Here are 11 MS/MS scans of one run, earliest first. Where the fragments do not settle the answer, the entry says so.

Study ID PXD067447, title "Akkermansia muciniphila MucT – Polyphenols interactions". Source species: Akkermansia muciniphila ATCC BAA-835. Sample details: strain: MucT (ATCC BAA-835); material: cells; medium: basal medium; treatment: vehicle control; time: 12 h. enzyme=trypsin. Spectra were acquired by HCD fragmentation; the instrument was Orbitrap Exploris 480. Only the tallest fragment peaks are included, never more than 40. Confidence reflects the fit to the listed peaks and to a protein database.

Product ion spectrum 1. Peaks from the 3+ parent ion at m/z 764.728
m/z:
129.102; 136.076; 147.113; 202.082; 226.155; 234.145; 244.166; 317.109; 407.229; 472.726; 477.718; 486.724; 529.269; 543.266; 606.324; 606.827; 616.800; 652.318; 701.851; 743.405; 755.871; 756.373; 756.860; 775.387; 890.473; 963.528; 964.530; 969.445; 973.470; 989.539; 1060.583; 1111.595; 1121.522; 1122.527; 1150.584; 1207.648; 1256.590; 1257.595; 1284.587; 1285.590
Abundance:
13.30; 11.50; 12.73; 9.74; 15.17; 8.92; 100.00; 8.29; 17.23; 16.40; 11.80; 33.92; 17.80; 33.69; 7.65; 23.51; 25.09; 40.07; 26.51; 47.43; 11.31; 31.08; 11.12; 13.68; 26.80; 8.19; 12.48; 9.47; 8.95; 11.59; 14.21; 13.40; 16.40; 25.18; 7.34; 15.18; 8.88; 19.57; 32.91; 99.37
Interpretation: TDHRHTSHLFAVFPGNQISK (0.90)
Neutral mass: 2291.162 Da
Order taken from the database: T1-H8, P14-Q17
Assignments: 743.405 is y7 | 652.318 is b11^2+ | 486.724 is b8^2+ | 543.266 is b9^2+ | 890.473 is y8 | 701.851 is b12^2+ | 616.800 is b10^2+ | 1207.648 is y11 | 1060.583 is y10 | 775.387 is b13^2+ | 129.102 is y1-H2O | 147.113 is y1 | 477.718 is b8-H2O^2+ | 989.539 is y9 | 973.470 is b17^2+ | 234.145 is y2
Further peaks fit a co-eluting peptide: SNDTFSERLAYPK (2+, m/z 764.37): 202.082 is b2 | 244.166 is y2 | 317.109 is b3 | 407.229 is y3 | 963.528 is y8 | 1121.522 is b10 | 1284.587 is b11

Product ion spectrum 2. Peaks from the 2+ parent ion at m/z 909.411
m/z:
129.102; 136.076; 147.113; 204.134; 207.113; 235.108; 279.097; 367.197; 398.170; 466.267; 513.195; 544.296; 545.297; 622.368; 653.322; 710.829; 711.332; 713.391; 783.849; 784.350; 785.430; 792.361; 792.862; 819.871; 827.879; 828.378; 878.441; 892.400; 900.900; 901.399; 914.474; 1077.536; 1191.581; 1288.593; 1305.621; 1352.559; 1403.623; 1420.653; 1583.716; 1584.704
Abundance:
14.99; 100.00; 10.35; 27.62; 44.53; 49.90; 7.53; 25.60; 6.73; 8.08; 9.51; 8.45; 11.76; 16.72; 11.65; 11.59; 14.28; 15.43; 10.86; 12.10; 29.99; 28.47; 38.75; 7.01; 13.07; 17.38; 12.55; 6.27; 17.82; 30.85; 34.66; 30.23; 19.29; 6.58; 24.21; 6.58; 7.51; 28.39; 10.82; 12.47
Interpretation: YAYDNNYEYRVYGK (0.99)
Neutral mass: 1816.807 Da
Order taken from the database: none
Assignments: 136.076 is immonium Y | 235.108 is b2 | 207.113 is a2 | 792.862 is y12^2+ isotope | 914.474 is y7 | 901.399 is precursor-NH3^2+ isotope | 1077.536 is y8 | 785.430 is y6 | 792.361 is y12^2+ | 1420.653 is y11 | 204.134 is y2 | 367.197 is y3 | 1305.621 is y10 | 1191.581 is y9 | 900.900 is precursor-NH3^2+ | 828.378 is y13^2+ isotope | 622.368 is y5 | 129.102 is y1-H2O | 711.332 is y11^2+ isotope | 827.879 is y13^2+ | 784.350 is y12-NH3^2+ isotope | 653.322 is y10^2+ | 710.829 is y11^2+ | 783.849 is y12-NH3^2+ | 1583.716 is y12 | 147.113 is y1 | 513.195 is b4 | 466.267 is y4 | 279.097 is internal YD | 1403.623 is y11-NH3 | 398.170 is b3 | 1288.593 is y10-NH3 | 1352.559 is b10

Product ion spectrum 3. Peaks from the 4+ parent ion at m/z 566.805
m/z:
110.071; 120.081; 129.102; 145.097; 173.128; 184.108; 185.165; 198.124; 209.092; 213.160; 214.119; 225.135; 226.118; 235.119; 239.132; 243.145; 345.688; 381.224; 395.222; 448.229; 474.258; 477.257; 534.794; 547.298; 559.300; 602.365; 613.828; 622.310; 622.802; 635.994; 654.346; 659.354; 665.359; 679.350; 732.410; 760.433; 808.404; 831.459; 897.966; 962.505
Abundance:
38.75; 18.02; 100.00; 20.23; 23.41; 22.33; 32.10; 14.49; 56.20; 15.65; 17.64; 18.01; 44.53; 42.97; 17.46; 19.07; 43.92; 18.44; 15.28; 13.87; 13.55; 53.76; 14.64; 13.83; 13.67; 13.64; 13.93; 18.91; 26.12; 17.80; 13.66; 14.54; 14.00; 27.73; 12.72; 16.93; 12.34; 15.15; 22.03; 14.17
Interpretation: VLEQTDDVRFVMAGTGEKLR (0.90)
Neutral mass: 2263.191 Da
Order taken from the database: V1-L2, E3-Q4, T5-D7, V8-V11, G14-T15, G16-R20
Assignments: 185.165 is a2 | 897.966 is y16^2+ | 120.081 is immonium F | 760.433 is y7 | 213.160 is b2 | 831.459 is y8 | 962.505 is y9 | 602.365 is y5 | 732.410 is y13^2+

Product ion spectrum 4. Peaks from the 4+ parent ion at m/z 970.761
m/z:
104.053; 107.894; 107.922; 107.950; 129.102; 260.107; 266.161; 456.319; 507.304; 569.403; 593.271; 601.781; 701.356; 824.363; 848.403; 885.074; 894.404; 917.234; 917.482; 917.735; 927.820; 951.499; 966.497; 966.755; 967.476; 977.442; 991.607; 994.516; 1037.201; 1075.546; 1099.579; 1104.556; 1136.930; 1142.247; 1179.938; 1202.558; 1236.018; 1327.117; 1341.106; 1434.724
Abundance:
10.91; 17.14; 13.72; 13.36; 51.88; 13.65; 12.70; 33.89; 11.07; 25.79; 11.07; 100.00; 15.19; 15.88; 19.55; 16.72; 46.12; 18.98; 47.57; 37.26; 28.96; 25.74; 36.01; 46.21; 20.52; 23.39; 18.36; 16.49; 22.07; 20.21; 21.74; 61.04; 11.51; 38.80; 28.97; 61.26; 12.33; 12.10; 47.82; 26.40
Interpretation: TLKLLSDQEAPTLGTDAYRLTVTPQGAHLASGGREGR (0.60)
Neutral mass: 3879.015 Da
Assignments: 1104.556 is y32^3+ | 917.482 is y35^4+ isotope | 1142.247 is y33^3+ | 917.735 is y35^4+ 2nd isotope | 456.319 is b4 | 1179.938 is y34^3+ | 927.820 is y27^3+ | 569.403 is b5 | 951.499 is y28^3+ | 1037.201 is y30^3+ | 1075.546 is y31^3+ | 917.234 is y35^4+ | 994.516 is y29^3+

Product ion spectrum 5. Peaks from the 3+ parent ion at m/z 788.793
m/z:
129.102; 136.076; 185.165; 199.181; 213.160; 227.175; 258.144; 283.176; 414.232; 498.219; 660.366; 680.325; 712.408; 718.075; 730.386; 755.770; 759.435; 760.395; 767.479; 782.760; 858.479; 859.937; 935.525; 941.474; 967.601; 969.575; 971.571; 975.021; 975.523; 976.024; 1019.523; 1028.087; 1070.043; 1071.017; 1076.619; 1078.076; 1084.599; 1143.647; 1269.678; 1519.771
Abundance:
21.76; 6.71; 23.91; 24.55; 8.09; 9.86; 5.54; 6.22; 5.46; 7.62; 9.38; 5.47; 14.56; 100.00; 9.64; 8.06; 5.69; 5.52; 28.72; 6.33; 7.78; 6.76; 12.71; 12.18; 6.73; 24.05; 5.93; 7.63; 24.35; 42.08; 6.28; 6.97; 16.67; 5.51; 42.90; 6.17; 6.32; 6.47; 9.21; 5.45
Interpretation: VLPGKNLEELKTALKENLAQR (0.90)
Neutral mass: 2363.357 Da
Order taken from the database: G4-K5, N6-K11, T12-A13, E16-R21
Assignments: 718.075 is y19^3+ | 1076.619 is y19^2+ | 185.165 is a2 | 935.525 is y16^2+ | 730.386 is y6 | 213.160 is b2 | 755.770 is y20^3+ | 858.479 is y7 | 1028.087 is y18^2+ | 1143.647 is y10 | 283.176 is internal PGK | 971.571 is y8
Further peaks fit a co-eluting peptide: LITGVYAQSYGQDPLVEEVRK (3+, m/z 789.09): 227.175 is b2 | 660.366 is y5 | 759.435 is y6 | 969.575 is y8 | 1084.599 is y9 | 1269.678 is y11 | 1519.771 is y13

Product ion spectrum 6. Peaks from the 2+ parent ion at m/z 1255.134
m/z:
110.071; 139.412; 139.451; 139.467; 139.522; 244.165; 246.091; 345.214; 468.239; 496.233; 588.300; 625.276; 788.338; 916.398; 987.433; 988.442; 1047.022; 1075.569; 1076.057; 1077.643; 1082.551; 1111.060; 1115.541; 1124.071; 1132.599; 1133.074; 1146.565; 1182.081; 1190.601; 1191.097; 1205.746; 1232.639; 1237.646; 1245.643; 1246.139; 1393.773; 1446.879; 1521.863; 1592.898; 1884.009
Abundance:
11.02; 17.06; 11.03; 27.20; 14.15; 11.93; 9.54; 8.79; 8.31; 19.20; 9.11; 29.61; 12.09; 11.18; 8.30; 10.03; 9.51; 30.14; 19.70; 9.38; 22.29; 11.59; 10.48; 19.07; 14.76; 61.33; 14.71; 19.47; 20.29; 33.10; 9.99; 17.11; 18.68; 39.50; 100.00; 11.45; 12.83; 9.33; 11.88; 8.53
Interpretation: ALNECNGDMDAAVKYLREKGIAK (0.60)
Neutral mass: 2508.253 Da
Assignments: 1246.139 is precursor-H2O^2+ | 1182.081 is b22^2+ | 1146.565 is b21^2+ | 1446.879 is y13 | 988.442 is b18-H2O^2+ | 1205.746 is y10 | 1077.643 is y9

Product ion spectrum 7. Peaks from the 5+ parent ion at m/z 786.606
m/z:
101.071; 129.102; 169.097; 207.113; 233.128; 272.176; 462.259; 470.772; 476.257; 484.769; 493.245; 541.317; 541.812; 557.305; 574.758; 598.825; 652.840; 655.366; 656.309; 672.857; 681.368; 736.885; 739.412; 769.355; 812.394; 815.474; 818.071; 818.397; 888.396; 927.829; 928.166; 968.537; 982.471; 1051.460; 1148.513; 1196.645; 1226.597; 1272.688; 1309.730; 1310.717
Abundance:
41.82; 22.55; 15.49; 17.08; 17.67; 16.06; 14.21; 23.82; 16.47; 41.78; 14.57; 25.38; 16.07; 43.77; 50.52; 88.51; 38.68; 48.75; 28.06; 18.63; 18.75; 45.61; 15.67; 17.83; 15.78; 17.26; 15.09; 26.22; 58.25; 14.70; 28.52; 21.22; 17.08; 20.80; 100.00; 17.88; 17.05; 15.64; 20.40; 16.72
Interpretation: SFKHLNQLLDLPAPGGTHRIEVTQQPYTMYMSQK (0.90)
Neutral mass: 3927.994 Da
Order taken from the database: S1-L8, P12-A13, P14-Q25, T28-M29, M31-K34
Assignments: 1148.513 is y9 | 598.825 is b10^2+ | 888.396 is y7 | 574.758 is y9^2+ | 655.366 is b11^2+ | 101.071 is immonium Q | 484.769 is b8^2+ | 928.166 is b25^3+ isotope | 656.309 is y5 | 541.317 is b9^2+ | 129.102 is y1-H2O | 968.537 is b8 | 1051.460 is y8 | 1309.730 is b11 | 1196.645 is b10 | 207.113 is a2 | 1226.597 is y21^2+ | 476.257 is b8-NH3^2+ | 739.412 is b13^2+ | 169.097 is internal PA | 818.071 is y21^3+ | 927.829 is b25^3+ | 493.245 is y4

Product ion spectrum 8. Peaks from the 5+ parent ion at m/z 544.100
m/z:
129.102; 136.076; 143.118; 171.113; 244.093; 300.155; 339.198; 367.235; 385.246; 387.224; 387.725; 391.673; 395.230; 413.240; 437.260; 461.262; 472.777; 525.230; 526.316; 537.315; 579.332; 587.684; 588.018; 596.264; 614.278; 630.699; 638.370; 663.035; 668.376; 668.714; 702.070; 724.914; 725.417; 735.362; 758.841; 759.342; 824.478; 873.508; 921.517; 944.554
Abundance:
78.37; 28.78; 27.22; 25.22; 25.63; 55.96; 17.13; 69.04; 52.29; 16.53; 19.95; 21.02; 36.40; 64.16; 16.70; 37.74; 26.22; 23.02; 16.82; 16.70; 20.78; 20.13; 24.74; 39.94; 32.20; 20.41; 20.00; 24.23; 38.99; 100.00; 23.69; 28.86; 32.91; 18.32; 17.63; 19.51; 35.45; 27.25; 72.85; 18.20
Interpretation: QAVEDAVNEIAKITGQKPSVTYARK (0.99)
Neutral mass: 2715.464 Da
Order taken from the database: Q1-D5, I10-A11, T14-K17, P18-T21, Y22-K25
Assignments: 668.714 is y18^3+ | 129.102 is y1-H2O | 921.517 is y8 | 300.155 is internal AVE | 596.264 is b6-H2O | 668.376 is y12^2+ | 461.262 is y8^2+ | 725.417 is y20^3+ | 614.278 is b6 | 724.914 is y13^2+ | 136.076 is immonium Y | 143.118 is internal AV-CO | 244.093 is internal NE | 171.113 is internal AV | 588.018 is y16^3+ isotope | 525.230 is b5-H2O | 630.699 is y17^3+ | 587.684 is y16^3+ | 526.316 is y14^3+ | 537.315 is y4

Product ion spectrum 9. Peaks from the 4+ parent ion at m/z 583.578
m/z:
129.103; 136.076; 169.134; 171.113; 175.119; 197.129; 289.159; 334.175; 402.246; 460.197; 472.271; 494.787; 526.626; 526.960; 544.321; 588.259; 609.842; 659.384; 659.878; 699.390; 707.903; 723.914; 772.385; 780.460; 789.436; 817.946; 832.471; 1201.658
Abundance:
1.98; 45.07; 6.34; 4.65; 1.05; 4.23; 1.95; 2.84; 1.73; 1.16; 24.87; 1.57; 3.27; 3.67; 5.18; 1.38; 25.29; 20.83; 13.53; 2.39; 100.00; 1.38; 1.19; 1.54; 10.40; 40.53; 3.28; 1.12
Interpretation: RGDMQALLLNKINDEFVKVK (0.60)
Neutral mass: 2330.283 Da
Assignments: 129.103 is y1-H2O | 780.460 is y13^2+ | 588.259 is b5 | 723.914 is y12^2+ | 772.385 is b7 | 460.197 is b4

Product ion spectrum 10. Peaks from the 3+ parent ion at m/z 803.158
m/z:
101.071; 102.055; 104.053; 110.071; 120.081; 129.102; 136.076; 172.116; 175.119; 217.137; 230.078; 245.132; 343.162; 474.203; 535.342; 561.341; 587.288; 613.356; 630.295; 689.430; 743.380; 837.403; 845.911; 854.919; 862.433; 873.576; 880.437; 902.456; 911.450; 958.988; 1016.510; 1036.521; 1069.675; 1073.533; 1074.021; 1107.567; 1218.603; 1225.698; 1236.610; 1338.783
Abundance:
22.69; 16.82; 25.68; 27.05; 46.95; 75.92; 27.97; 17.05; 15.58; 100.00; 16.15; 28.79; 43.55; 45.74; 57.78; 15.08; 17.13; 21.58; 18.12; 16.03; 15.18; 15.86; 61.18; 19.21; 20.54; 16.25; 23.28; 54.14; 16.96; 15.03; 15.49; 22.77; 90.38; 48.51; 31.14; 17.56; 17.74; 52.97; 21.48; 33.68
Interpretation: LEIIRVPGAFEIPVAIKSVLSR (0.60)
Neutral mass: 2406.452 Da
Assignments: 1069.675 is y10 | 535.342 is y10^2+ | 1225.698 is b11 | 120.081 is immonium F | 1338.783 is b12 | 613.356 is b11^2+ | 102.055 is immonium E | 689.430 is y6 | 175.119 is y1 | 561.341 is y5

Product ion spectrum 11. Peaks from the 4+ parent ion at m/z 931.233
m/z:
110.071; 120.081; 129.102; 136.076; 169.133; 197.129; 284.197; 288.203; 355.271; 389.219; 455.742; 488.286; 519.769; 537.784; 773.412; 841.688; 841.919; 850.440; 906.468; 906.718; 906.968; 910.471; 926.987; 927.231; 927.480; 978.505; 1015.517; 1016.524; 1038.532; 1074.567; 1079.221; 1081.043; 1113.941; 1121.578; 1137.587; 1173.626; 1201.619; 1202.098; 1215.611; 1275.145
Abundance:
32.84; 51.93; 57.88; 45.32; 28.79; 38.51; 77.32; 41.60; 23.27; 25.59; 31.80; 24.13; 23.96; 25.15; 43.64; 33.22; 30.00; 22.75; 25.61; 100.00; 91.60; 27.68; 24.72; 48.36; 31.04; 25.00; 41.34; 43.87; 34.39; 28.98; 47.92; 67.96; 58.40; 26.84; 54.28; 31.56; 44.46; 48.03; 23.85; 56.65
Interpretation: VPYKGMLADVVFQLMGGLRSGMGYLGAHNLEELR (0.90)
Neutral mass: 3720.903 Da
Order taken from the database: G5-L7, A8-V10, G16-L25, G26-A27, N29-E32, L33-R34
Assignments: 906.718 is y33^4+ isotope | 906.968 is y33^4+ 2nd isotope | 1081.043 is y20^2+ | 1275.145 is y23^2+ | 1137.587 is y21^2+ | 120.081 is immonium F | 927.231 is precursor-NH3^4+ isotope | 136.076 is immonium Y | 1201.619 is y22^2+ | 773.412 is y6 | 288.203 is y2 | 1015.517 is y19^2+ | 197.129 is b2 | 1038.532 is y9 | 110.071 is immonium H | 455.742 is y7^2+ | 1173.626 is b11 | 927.480 is precursor-NH3^4+ 2nd isotope | 1074.567 is b10 | 169.133 is a2 | 910.471 is y7 | 1121.578 is y31^3+ | 906.468 is y33^4+ | 389.219 is internal PYK | 537.784 is b10^2+ | 978.505 is y27^3+ | 926.987 is precursor-NH3^4+ | 488.286 is b4 | 519.769 is y9^2+ | 850.440 is y23^3+